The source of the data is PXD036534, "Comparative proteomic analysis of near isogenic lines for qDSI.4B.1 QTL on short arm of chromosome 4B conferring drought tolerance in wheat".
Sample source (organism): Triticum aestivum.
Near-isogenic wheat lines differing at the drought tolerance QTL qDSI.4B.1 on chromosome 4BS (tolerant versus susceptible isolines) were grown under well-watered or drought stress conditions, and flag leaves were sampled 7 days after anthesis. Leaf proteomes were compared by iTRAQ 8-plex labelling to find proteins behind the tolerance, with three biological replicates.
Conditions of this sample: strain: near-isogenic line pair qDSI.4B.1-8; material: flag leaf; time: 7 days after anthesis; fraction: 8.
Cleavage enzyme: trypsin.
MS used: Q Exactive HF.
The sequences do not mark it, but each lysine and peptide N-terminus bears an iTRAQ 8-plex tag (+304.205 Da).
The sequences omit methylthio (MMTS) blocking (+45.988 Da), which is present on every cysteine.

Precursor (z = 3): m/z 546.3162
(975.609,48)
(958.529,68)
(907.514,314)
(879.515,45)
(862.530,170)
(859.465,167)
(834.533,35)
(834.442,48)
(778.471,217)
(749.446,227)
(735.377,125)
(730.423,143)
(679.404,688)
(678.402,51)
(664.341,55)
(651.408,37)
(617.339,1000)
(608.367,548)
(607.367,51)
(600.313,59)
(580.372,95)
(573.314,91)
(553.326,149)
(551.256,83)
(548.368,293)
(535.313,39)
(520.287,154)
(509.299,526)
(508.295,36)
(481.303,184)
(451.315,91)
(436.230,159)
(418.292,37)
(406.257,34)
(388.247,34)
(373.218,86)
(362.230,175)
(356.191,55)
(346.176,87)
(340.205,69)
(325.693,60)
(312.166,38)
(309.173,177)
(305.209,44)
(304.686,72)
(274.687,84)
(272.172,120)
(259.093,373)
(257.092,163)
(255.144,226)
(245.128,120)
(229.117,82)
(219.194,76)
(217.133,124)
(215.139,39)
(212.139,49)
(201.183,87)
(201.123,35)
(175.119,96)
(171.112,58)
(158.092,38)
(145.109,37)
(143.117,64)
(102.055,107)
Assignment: GFVAVEIPFTPR
Estimated probability: 99%
Close rivals: n/a
PTMs: only the fixed ones; Formula: C71[13C]7H121N18[15N]O19; Theoretical neutral mass: 1635.9291 Da; Error: -1.4 ppm; Matched intensity: 66%; Backbone bonds with an ion: 11 of 11; Measured neutral mass: 1635.927 Da
Assigned peaks:
617.339 → y5
679.404 → b4
608.367 → b3
509.299 → b2
907.514 → b6
255.144 → y2-NH3
778.471 → b5
481.303 → a2
309.173 → y5^2+
362.230 → b1
859.465 → y7
520.287 → y4
730.423 → y6
217.133 → PF-CO internal
245.128 → PF internal
272.172 → y2
102.055 → immonium E
175.119 → y1
580.372 → a3
346.176 → PFT internal
373.218 → y3
229.117 → VE internal
958.529 → y8
143.117 → VA-CO internal
600.313 → y5-NH3
171.112 → VA internal
356.191 → y3-NH3
879.515 → a6
158.092 → y1-NH3
651.408 → a4
201.123 → VE-CO internal